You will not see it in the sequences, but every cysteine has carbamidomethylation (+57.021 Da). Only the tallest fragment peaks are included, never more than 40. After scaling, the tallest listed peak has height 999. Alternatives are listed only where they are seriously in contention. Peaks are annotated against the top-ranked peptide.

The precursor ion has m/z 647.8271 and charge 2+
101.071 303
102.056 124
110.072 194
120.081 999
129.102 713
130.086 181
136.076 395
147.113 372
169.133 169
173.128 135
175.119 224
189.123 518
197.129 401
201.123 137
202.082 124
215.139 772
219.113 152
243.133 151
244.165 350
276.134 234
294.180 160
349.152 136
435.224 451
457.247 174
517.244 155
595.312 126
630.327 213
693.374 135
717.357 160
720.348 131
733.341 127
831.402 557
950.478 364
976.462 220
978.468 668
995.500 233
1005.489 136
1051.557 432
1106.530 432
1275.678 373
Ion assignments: 189.123 y_2 +VA | 517.244 b_4 | 630.327 b_5 +L | 717.357 b_6 +S | 831.402 b_7 +N | 978.468 b_8 +F | 1106.530 b_9 +Q | 950.478 a_8 | 349.152 internal SNF | 101.071 imm. Q | 120.081 imm. F
Peptide candidates:
- LKDCLSNFQVA - 99%
Mods: only the fixed ones
Chemical formula: C56H91N15O18S
Mass error: +0.7 ppm
Explained intensity: 37%
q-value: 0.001
Observed mass: 1293.640 Da
Specificity: one end was not made by the enzyme
Order not shown by the fragments: L1-C4, V10-A11

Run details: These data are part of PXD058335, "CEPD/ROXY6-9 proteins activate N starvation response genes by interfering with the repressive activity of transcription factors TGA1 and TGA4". Species of origin: Arabidopsis thaliana. The sample: strain: Col-0; material: root; treatment: biotin 150 µM, 1 h; extract: streptavidin pull-down of biotinylated proteins. Digested with trypsin. Spectra were acquired on Q Exactive HF. Processing: isotope clusters collapsed and converted to charge 1; other peaks left as measured.